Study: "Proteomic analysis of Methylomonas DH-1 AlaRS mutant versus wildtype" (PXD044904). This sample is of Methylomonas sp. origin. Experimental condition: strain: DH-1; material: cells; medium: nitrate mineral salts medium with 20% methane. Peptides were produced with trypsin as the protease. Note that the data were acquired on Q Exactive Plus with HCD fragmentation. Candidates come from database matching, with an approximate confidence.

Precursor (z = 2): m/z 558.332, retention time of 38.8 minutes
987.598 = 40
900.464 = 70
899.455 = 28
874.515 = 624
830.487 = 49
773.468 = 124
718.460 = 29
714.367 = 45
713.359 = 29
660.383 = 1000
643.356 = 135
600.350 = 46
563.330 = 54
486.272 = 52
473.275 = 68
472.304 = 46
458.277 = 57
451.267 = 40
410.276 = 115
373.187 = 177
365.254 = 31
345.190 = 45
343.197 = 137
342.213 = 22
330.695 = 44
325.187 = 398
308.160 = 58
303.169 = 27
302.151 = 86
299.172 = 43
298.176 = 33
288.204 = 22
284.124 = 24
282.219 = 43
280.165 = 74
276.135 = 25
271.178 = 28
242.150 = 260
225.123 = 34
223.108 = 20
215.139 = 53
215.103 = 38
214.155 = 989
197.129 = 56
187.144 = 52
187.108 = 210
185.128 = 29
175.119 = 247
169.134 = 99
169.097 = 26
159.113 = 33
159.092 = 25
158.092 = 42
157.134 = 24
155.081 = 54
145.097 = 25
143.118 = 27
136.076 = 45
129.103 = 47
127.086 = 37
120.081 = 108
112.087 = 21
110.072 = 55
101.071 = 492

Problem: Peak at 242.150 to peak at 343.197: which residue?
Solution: The residue matching the gap of 101.047 is threonine (T), residue mass 101.048.

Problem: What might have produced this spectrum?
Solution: (cam)-ALTIPGFALR
Estimated confidence: 0.85
Alternative assignments: other 0.15

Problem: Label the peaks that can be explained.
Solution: y(1) (175.119); y(2) (288.204); y(5) (563.330); y(6) (660.383); y(6)++ (330.695); y(7) (773.468); y(8) (874.515); y(9) (987.598); b(2) (242.150); b(3) (343.197); y(1)-NH3 (158.092); y(2)-NH3 (271.178); y(3)-NH3 (342.213); y(6)-NH3 (643.356); b(3)-H2O (325.187); a(1) (101.071); a(2) (214.155); internal PG-CO (127.086); internal PG (155.081); internal AL-CO (157.134); internal AL (185.128); internal LT-CO (187.144); internal LT-H2O (197.129); internal LT (215.139); internal GFA (276.135); internal PGF (302.151); internal PGFA (373.187); internal PGFAL (486.272); imm. R-NH3 (112.087); imm. F (120.081)